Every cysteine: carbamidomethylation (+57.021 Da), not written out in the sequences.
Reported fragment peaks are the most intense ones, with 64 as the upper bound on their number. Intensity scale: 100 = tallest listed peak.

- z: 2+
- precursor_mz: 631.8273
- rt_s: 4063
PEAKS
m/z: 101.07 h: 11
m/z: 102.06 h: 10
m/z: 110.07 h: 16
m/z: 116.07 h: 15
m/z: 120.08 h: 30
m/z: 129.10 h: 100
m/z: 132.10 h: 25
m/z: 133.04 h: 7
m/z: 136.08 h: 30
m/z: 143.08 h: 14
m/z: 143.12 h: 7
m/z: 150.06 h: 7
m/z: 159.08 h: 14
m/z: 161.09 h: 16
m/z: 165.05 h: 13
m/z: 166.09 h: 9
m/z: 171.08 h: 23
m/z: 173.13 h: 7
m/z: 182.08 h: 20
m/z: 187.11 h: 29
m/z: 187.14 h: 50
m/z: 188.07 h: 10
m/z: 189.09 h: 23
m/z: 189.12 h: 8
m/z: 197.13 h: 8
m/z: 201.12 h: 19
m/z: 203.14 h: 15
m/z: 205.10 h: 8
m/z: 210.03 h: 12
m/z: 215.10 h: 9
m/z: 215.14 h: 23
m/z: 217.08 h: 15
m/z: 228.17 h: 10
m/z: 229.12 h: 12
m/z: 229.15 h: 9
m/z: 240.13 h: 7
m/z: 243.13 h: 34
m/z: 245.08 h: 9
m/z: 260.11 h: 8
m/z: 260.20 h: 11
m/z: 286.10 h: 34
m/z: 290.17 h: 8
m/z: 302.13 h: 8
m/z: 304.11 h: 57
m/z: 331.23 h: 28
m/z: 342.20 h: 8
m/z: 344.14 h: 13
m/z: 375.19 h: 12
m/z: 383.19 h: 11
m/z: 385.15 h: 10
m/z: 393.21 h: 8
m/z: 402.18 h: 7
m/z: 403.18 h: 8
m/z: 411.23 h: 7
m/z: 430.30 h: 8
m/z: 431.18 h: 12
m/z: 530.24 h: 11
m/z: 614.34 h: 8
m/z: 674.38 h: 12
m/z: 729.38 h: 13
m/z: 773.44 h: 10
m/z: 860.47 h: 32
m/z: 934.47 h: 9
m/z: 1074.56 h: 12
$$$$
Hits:
1. STDVSVDEVKAL (99%)
Theoretical neutral mass: 1261.6402 Da; Intensity explained: 34%; Bonds covered: 9 of 11; Neutral mass: 1261.640 Da
Matched peaks:
102.06: imm E
132.10: y1
161.09: a2
171.08: b2-H2O
189.09: b2
203.14: y2
286.10: b3-H2O
302.13: int. DVS
304.11: b3
331.23: y3
344.14: int. VDE
375.19: a4
403.18: b4
430.30: y4
431.18: int. SVDE
674.38: y6
773.44: y7
860.47: y8
1074.56: y10

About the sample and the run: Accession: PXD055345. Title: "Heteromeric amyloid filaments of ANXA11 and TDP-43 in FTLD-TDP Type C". The specimen is from Homo sapiens. The digestion used chymotrypsin. For these measurements the instrument was Q Exactive Plus and fragmentation was done by HCD.